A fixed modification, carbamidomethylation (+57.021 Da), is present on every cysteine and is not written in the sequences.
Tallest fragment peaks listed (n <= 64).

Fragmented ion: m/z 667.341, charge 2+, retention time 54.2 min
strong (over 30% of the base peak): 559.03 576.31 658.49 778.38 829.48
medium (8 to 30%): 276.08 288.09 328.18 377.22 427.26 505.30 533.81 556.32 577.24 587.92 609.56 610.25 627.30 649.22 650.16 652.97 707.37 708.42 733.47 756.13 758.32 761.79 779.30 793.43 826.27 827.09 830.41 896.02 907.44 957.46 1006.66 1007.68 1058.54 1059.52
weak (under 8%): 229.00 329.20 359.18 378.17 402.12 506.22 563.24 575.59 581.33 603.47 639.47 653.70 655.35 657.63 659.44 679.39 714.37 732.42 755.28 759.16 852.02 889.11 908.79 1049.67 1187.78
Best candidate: DIVVEAMAQTTR - 0.99
Modified residues: none; Explained intensity: 58%; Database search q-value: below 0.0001; Order taken from the database: D1-I2, T11-R12
Marked peaks:
b2: 229.00
y2: 276.08
b3: 328.18
y3-H2O: 359.18
y3: 377.22
y3 iso1: 378.17
b4: 427.26
y4: 505.30
y4 iso1: 506.22
b5: 556.32
y5: 576.31
y5 iso1: 577.24
b6: 627.30
precursor-H2O++: 658.49
y6: 707.37
y6 iso1: 708.42
b7: 758.32
b7 iso1: 759.16
y7: 778.38
y7 iso1: 779.30
b8: 829.48
b8 iso1: 830.41
y8: 907.44
b9: 957.46
b10: 1058.54
b10 iso1: 1059.52

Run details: Organism: Cutibacterium granulosum DSM 20700. The protease here was trypsin. Which instrument and fragmentation? Orbitrap Fusion Lumos and CID. MS2 resolution: low (0.5 m/z tolerance).